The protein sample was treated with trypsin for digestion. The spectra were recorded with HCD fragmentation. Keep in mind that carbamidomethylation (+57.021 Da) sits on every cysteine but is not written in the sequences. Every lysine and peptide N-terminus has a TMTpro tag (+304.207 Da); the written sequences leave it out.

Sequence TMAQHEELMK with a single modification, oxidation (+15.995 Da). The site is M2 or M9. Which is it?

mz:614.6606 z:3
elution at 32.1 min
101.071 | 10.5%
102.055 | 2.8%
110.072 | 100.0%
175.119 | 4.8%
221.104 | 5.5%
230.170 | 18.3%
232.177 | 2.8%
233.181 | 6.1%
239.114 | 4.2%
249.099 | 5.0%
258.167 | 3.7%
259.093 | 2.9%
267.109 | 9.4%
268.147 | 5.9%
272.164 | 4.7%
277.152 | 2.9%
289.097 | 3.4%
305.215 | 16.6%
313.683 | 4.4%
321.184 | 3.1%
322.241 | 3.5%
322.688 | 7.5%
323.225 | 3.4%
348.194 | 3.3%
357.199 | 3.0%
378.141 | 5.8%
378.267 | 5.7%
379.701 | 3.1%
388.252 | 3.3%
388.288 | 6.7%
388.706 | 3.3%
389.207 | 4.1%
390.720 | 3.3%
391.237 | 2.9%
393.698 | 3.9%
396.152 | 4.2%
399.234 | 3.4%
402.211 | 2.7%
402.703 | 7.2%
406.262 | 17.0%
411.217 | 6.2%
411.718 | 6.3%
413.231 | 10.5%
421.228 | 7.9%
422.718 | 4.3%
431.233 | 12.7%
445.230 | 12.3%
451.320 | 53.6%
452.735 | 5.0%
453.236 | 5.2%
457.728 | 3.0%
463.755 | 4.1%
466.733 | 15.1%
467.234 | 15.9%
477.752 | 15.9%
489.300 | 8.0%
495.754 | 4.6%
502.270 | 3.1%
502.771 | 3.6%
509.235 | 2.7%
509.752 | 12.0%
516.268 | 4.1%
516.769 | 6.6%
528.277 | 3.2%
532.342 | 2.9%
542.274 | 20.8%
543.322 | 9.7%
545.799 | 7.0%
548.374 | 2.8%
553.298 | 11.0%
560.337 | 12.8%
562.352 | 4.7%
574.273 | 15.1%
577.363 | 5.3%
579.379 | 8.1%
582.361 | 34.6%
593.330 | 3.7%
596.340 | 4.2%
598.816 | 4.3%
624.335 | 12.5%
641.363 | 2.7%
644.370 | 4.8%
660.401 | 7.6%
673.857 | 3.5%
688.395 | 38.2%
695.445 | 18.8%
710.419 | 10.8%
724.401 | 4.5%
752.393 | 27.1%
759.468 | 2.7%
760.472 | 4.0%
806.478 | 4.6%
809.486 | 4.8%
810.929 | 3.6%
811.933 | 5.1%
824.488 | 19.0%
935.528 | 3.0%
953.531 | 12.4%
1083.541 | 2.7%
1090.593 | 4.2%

M2 carries the modification: TM(ox)AQHEELMK. M2 accounts for y2 at 582.361, b4 at 752.393 and y4 at 824.488, which M9 cannot do.

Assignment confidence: 90%
Identified fragments: 101.071: imm(Q), 102.055: imm(E), 110.072: imm(H), 239.114: internal HE-CO, 249.099: internal HE-H2O, 259.093: internal EE, 267.109: internal HE, 305.215: intact tag, 378.141: internal HEE-H2O, 378.267: a1, 396.152: internal HEE, 406.262: b1, 445.230: b5 2+, 451.320: y1, 489.300: b2-CH4SO, 509.235: internal HEEL, 509.752: b6 2+, 545.799: y6 2+, 553.298: b2, 560.337: b3-CH4SO, 574.273: b7 2+, 582.361: y2, 593.330: parent-CH4SO 3+, 596.340: a3, 624.335: b3, 688.395: b4-CH4SO, 695.445: y3, 724.401: a4, 752.393: b4, 806.478: y4-H2O, 824.488: y4, 935.528: y5-H2O, 953.531: y5, 1083.541: b7-CH4SO, 1090.593: y6